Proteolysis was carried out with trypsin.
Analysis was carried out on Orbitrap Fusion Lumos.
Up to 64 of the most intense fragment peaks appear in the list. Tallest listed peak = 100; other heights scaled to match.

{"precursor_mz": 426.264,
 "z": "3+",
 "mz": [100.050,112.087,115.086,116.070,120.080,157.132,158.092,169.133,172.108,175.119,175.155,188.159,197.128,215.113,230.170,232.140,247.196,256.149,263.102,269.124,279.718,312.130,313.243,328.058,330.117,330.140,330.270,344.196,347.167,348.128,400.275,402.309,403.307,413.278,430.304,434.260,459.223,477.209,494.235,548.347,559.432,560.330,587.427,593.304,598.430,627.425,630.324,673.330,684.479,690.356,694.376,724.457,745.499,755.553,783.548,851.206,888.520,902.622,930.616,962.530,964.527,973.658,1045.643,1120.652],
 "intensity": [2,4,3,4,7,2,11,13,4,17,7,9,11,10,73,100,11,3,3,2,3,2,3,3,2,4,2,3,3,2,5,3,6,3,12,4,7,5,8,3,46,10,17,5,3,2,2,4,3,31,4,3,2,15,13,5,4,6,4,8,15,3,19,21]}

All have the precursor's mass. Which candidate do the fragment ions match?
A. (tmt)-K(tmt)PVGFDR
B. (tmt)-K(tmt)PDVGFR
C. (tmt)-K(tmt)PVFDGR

C
b and y ions with a match: 7 for A, 5 for B and 11 for C.

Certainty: 99%
Labelled peaks: 112.087 is Imm-R-NH3, 120.080 is Imm-F, 158.092 is y1-NH3, 169.133 is internal PV-CO, 175.119 is y1, 197.128 is internal PV, 215.113 is y2-NH3, 230.170 is intact tag, 232.140 is y2, 263.102 is internal FD, 330.140 is y3-NH3, 344.196 is internal PVF, 347.167 is y3, 459.223 is internal PVFD, 477.209 is y4-NH3, 494.235 is y4, 559.432 is a1, 587.427 is b1, 593.304 is y5, 673.330 is y6-NH3, 684.479 is b2, 690.356 is y6, 755.553 is a3, 783.548 is b3, 902.622 is a4, 930.616 is b4, 1045.643 is b5